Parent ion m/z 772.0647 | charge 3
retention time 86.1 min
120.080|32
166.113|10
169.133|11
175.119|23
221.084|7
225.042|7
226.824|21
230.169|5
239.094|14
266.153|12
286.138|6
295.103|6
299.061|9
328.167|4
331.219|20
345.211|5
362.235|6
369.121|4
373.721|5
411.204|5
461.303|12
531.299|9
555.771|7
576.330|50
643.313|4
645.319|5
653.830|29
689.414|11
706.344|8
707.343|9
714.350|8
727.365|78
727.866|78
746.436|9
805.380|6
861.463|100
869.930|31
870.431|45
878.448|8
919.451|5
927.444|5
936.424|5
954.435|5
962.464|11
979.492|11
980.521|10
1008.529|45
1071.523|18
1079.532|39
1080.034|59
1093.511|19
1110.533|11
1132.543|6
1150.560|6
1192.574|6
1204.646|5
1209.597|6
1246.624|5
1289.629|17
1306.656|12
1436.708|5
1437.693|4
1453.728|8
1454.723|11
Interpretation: [TMTpro]-GVDLGDFPVMTFAEAERR
Confidence: near certain, 99%
Competing matches: none
Theoretical neutral mass: 2313.1748 Da
Matched intensity: 73%
Cleavages seen: 14 of 17
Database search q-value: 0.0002
Precursor neutral mass: 2313.172 Da
Order taken from the database: F12-E14, A15-E16
What each peak is: 861.463 b6, 727.365 y12++, 727.866 y12++ iso1, 576.330 b3, 1008.529 b7, 870.431 y15++ iso1, 120.080 imm. F, 869.930 y15++, 653.830 y11++, 175.119 y1, 331.219 y2, 1093.511 y9-NH3, 1289.629 y11-NH3, 266.153 y4++, 1306.656 y11, 461.303 b2, 1454.723 y12 iso1, 962.464 y8-NH3, 1110.533 y9, 689.414 b4, 979.492 y8, 166.113 y2++, 746.436 b5, 531.299 y4, 714.350 y6-NH3, 1453.728 y12, 878.448 y7, 555.771 y9++, 1209.597 y10, 1192.574 y10-NH3, 362.235 b1, 286.138 internal DLG, 1436.708 y12-NH3, 927.444 y16++, 645.319 y11-NH3++, 1204.646 b9, 328.167 internal PVM, 643.313 y5-NH3

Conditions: The proteins were cleaved with trypsin. Spectra were acquired on Orbitrap Fusion Lumos.